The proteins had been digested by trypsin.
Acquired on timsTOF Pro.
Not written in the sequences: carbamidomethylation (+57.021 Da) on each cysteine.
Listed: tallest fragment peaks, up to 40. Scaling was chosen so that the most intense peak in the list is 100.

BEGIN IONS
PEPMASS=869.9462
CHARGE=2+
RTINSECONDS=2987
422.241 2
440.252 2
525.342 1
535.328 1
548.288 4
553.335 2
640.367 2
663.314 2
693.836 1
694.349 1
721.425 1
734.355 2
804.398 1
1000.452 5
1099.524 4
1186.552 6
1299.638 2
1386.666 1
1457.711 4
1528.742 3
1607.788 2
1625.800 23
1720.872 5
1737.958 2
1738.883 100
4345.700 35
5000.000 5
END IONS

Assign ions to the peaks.
422.241 is b5-H2O, 440.252 is b5, 525.342 is a6, 535.328 is b6-H2O, 548.288 is y4, 553.335 is b6, 640.367 is b7, 663.314 is y5, 693.836 is y12(2+), 721.425 is b8-H2O, 734.355 is y6, 804.398 is y15-H2O(2+), 1000.452 is y8, 1099.524 is y9, 1186.552 is y10, 1299.638 is y11, 1386.666 is y12, 1457.711 is y13, 1528.742 is y14, 1607.788 is y15-H2O, 1625.800 is y15, 1738.883 is p

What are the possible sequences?
#1 IPAASLSVEHADMLER, probability 99%

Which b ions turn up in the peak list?
b5, b6 and b7.

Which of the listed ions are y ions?
y4, y5, y6, y8, y9, y10, y11, y12, y13, y14 and y15.

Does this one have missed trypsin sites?
No missed cleavages.

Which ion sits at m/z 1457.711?
What appears at m/z 1457.711 is y13, namely the last 13 residues (ASLSVEHADMLER), charge 1+.